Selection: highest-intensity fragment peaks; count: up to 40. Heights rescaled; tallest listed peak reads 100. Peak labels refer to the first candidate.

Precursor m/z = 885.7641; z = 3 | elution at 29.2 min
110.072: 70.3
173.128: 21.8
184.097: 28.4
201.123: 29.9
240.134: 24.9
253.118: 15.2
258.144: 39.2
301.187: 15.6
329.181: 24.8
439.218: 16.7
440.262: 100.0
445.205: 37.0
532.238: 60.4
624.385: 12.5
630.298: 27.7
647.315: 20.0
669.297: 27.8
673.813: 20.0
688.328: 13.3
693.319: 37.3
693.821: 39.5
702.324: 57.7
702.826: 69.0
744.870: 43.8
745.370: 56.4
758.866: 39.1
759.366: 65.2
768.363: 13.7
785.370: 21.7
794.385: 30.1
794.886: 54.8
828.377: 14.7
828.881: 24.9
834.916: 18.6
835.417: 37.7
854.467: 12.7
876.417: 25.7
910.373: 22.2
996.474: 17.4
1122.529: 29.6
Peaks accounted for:
440.262,y(4)
624.385,y(6) +AL
854.467,y(8) +TE
439.218,b(3)-H2O
201.123,a(2)
Possible sequences:
- EVK[Succinyl]QLQEETSPDGIM[Oxidation]TEALPPAR 60%

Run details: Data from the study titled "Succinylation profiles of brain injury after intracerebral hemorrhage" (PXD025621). The sample originates from Mus musculus. The study asks how lysine succinylation of brain proteins changes after intracerebral hemorrhage in mice. Hemorrhage was induced by collagenase injection into the left striatum, with saline-injected sham controls. Brain tissue was taken 3 days later for label-free quantitative succinylproteomics, with three biological replicates per group. Sample details: strain: C57BL/6; material: brain tissue; treatment: sham (saline injection); time: 3 days after surgery; extract: succinyllysine-enriched peptides. Enzyme used for proteolysis: trypsin. Acquisition details: instrument Q Exactive HF, fragmentation HCD.